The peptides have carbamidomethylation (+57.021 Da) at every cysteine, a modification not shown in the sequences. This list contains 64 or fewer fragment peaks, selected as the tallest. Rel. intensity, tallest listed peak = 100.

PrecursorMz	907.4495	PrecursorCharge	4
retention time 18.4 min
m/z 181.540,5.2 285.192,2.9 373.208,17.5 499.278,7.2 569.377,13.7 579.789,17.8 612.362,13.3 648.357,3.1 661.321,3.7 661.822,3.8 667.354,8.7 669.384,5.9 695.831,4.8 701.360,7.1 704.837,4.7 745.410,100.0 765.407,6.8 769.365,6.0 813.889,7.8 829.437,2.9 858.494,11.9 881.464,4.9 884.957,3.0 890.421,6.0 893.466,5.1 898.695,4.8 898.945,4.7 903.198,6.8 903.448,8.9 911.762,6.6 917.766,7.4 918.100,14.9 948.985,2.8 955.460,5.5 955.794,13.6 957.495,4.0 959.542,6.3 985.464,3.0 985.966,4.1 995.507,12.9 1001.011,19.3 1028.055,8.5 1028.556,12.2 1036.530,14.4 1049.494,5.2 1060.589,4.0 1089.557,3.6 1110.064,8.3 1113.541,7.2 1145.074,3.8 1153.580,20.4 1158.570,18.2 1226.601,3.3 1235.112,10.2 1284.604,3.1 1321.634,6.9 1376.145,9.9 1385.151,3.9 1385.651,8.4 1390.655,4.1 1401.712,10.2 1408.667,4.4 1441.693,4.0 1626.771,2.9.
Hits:
1) RGWVLGPN(+0.98)NYYSFASQQQKPEDTTIPSTELAK | probable, 95%
Modifications: deamidation on N8
Explained intensity: 78%
Neutral mass: 3625.769 Da
Assigned peaks: 648.36: y6; 745.41: y7 +P; 373.21: y7 2+; 858.49: y8 +I; 959.54: y9 +T; 1060.59: y10 +T; 1401.71: y13 +PED; 701.36: y13 2+; 765.41: y14 2+ +K; 829.44: y15 2+ +Q; 893.47: y16 2+ +Q; 957.50: y17 2+ +Q; 1001.01: y18 2+ +S; 1036.53: y19 2+ +A; 1110.06: y20 2+ +F; 1153.58: y21 2+ +S; 1235.11: y22 2+ +Y; 499.28: b4; 612.36: b5 +L; 669.38: b6 +G; 881.46: b8 +PN(+0.98); 995.51: b9 +N; 1158.57: b10 +Y; 579.79: b10 2+; 1321.63: b11 +Y; 661.32: b11 2+; 1408.67: b12 +S; 704.84: b12 2+; 1626.77: b14 +FA; 813.89: b14 2+; 985.46: b17 2+ +SQQ; 1049.49: b18 2+ +Q; 1113.54: b19 2+ +K; 1385.15: b24 2+; 1441.69: b25 2+ +I; 884.96: y16-NH3 2+; 948.99: y17-NH3 2+; 1145.07: y21-NH3 2+; 1390.66: b12-H2O; 695.83: b12-H2O 2+; 769.37: b13-H2O 2+; 1376.15: b24-H2O 2+; 903.20: p-NH3 4+; 661.82: b11 2+ isotope; 903.45: p-NH3 4+ isotope; 985.97: b17 2+ isotope; 1385.65: b24 2+ isotope

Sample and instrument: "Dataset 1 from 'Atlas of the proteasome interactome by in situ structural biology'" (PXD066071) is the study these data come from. The sample derives from Homo sapiens. In situ photo-crosslinking (SDA, UV) of HCT116 cells with a tagged proteasome subunit, followed by pull-down and crosslinking mass spectrometry to map proteasome interactions. These runs are size-exclusion fractions of enriched crosslinked peptides from the 26S proteasome, measured with a BoxCar method. The sample: treatment: in situ SDA crosslinking with UV; fraction: SEC fraction 5. Proteins were subjected to digestion with trypsin. The measurements were made on Orbitrap Eclipse.